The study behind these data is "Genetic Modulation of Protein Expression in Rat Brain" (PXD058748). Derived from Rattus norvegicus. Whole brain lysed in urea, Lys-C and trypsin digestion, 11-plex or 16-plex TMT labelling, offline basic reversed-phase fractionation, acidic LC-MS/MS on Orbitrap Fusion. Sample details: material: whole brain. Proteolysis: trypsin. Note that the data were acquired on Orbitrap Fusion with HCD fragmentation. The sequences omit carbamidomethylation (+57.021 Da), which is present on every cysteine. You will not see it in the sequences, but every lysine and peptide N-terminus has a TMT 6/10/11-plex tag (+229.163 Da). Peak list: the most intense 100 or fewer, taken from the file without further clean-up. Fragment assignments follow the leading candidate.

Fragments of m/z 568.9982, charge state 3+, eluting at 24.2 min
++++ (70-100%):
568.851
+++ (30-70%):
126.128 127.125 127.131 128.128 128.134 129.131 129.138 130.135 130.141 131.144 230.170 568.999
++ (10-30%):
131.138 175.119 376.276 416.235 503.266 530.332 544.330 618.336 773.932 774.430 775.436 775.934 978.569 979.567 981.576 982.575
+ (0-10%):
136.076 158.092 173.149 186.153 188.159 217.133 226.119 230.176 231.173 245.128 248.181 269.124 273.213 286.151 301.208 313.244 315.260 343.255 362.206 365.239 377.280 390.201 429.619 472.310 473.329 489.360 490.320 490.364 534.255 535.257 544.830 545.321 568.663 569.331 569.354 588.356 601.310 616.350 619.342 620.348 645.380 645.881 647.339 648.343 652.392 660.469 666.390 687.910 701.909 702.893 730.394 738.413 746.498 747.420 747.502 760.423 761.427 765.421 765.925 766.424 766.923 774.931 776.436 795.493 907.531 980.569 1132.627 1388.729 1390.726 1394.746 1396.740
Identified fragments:
175.119	y1 +R
618.336	y5
545.321	y7++ +NK
645.380	y9++ +SI
702.893	y10++ +D
301.208	b1 +A
416.235	b2 +D
503.266	b3 +S
616.350	b4 +I
730.394	b5 +N
544.330	b6++ +K
666.390	b8++ +PF
701.909	b9++ +A
158.092	y1-NH3
286.151	y2-NH3
601.310	y5-NH3
273.213	a1
588.356	a4
568.999	prec+++
230.170	whole tag
126.128	tag reporter
127.125	tag reporter
127.131	tag reporter
128.128	tag reporter
128.134	tag reporter
129.131	tag reporter
129.138	tag reporter
130.135	tag reporter
130.141	tag reporter
131.138	tag reporter
131.144	tag reporter
231.173	whole tag 13C
544.830	b6++ 13C
569.331	prec+++ 13C
619.342	y5 13C
620.348	y5 13C2
645.881	y9++ 13C
Ranked matches:
1. ADSINKPFAQR (99%)
Modified residues: only the fixed ones | Elemental formula: C70[13C]8H127N19[15N]2O21 | Share of listed intensity explained: 60% | From protein: Sphingomyelin phosphodiesterase 4 (Smpd4, A0A8I6B4V4) | Organism: Rattus norvegicus